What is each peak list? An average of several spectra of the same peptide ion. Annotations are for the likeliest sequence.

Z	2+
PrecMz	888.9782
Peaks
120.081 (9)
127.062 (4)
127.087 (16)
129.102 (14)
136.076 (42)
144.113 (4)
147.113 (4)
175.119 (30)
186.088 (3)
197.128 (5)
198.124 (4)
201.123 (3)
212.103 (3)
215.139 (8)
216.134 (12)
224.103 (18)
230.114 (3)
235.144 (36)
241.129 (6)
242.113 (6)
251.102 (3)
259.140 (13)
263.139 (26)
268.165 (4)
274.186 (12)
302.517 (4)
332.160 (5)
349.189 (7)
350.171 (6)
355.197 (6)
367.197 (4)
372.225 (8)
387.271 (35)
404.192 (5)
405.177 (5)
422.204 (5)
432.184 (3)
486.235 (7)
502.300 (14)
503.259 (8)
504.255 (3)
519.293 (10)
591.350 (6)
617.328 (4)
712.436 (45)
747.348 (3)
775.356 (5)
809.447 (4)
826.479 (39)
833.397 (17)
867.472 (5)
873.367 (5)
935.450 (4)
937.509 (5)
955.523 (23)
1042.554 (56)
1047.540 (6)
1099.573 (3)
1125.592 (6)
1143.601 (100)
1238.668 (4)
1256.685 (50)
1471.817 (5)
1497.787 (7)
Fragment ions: 175.12 y1 +R; 274.19 y2 +V; 387.27 y3 +L; 502.30 y4 +D; 712.44 y6 +PI; 826.48 y7 +N; 955.52 y8 +E; 1042.55 y9 +S; 1143.60 y10 +T; 1256.69 y11 +L; 263.14 b2 +VY; 809.45 y7-NH3; 937.51 y8-H2O; 1125.59 y10-H2O; 1238.67 y11-H2O; 1497.79 y13-NH3; 503.26 b4-H2O; 617.33 b5-NH3; 235.14 a2; 197.13 internal LT-H2O; 212.10 internal NP; 215.14 internal LT; 241.13 internal S(+43.01)K-H2O; 259.14 internal S(+43.01)K; 372.23 internal S(+43.01)KL; 404.19 internal YS(+43.01)K-H2O; 422.20 internal YS(+43.01)K; 136.08 imm. Y; 504.26 b4-H2O iso1
Assignment: VYS(+43.01)KLTSENPIDLVR
Match confidence: 99%
Other contenders: none
PTMs: carbamylation on S3
Residues the ladder does not order: V1-Y2, S3-K4, P10-I11

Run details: Biological source: Escherichia coli. These are HCD spectra.